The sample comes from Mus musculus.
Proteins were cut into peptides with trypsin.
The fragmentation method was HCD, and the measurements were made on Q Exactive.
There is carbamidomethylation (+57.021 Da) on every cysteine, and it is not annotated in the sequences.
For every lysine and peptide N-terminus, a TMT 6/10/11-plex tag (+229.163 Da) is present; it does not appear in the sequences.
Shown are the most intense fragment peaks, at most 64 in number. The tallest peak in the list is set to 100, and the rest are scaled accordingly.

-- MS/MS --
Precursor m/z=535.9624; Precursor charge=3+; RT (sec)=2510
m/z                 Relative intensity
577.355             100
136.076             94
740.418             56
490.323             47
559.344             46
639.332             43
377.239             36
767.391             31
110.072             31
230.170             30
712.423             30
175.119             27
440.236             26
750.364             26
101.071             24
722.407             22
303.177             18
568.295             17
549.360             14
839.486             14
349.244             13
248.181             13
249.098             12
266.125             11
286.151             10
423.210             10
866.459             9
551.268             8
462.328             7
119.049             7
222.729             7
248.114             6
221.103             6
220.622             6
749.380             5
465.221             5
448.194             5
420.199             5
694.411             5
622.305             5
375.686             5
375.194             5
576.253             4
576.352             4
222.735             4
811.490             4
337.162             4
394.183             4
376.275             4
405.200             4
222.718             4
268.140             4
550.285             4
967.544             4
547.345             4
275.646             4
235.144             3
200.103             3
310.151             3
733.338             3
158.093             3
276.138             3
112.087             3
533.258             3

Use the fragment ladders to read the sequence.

The neutral mass calculated from the precursor m/z 535.9624 and charge 3+ is 1604.865 Da.

y ions read from the C-terminal end; the starting point is water plus a proton (19.018):
y1 175.119: +156.101 = R
y2 303.177: +128.058 = Q
y3 440.236: +137.059 = H
y4 568.295: +128.059 = Q
y5 639.332: +71.037 = A
y6 767.391: +128.059 = Q
y7 866.459: +99.068 = V
Step from the final y ion to the whole peptide (MH+): 739.41 = a stretch that the mass alone does not identify

b series, read from the N-terminus, starting from a proton (1.007):
b1 377.239: +376.232 = F with the terminal +229.16
b2 490.323: +113.084 = L/I
b3 577.355: +87.032 = S
b4 740.418: +163.063 = Y
b5 839.486: +99.068 = V
b6 967.544: +128.058 = Q

The matched sequence, FLSYVQAQHQR, has a theoretical mass of 1604.863 Da. The masses do not tell L from I, so that choice is not read from the ladders.

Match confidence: 99%
Fragment annotation:
175.119	y1 +R
303.177	y2 +Q
440.236	y3 +H
220.622	y3^2
568.295	y4 +Q
639.332	y5 +A
767.391	y6 +Q
866.459	y7 +V
377.239	b1 +F
490.323	b2 +L
577.355	b3 +S
740.418	b4 +Y
839.486	b5 +V
967.544	b6 +Q
158.093	y1-17
286.151	y2-17
423.210	y3-17
550.285	y4-18
551.268	y4-17
276.138	y4-17^2
622.305	y5-17
750.364	y6-17
375.686	y6-17^2
559.344	b3-18
722.407	b4-18
349.244	a1
462.328	a2
549.360	a3
712.423	a4
811.490	a5
200.103	int(QA)
266.125	int(QH)
337.162	int(AQH)
394.183	int(QHQ)
465.221	int(QAQH)
101.071	imm Q
110.072	imm H
112.087	imm R-17
136.076	imm Y
230.170	tag ion